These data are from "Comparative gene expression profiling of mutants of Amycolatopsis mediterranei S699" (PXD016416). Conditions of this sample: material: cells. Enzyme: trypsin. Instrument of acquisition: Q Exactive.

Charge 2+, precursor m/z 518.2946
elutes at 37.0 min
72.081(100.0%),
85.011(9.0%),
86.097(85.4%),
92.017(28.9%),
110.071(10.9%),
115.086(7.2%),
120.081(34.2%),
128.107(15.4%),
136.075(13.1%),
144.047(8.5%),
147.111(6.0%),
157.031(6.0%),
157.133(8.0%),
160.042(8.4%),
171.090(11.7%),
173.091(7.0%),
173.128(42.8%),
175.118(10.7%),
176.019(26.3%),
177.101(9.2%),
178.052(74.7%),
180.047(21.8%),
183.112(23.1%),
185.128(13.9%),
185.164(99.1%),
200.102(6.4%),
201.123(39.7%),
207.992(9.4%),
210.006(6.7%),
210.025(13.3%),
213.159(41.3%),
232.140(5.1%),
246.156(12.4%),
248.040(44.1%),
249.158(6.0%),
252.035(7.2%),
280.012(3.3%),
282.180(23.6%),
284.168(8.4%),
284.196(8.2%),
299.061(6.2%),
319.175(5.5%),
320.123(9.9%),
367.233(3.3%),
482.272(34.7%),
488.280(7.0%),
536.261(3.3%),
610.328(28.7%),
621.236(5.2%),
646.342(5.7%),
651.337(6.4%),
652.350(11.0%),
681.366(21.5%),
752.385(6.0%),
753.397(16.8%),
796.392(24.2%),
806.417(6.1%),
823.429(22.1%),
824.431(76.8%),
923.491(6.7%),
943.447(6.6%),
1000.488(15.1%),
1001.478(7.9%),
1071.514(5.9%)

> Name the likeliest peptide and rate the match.
* LVATYLEAR (prob. 0.99)

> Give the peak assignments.
72.081 → immonium V
86.097 → immonium L/I
136.075 → immonium Y
175.118 → y(1)
185.164 → a(2)
213.159 → b(2)
246.156 → y(2)
284.196 → b(3)
367.233 → b(4)-H2O
488.280 → y(4)
651.337 → y(5)
752.385 → y(6)
823.429 → y(7)
Probable co-eluting peptide: VTVIAAGFDAGAPTHK, 3+, precursor 518.95. Ions: y(1) 147.111, b(2) 201.123, y(2) 284.168, y(4) 482.272, y(6) 610.328, y(7) 681.366, y(8) 796.392, y(11) 1071.514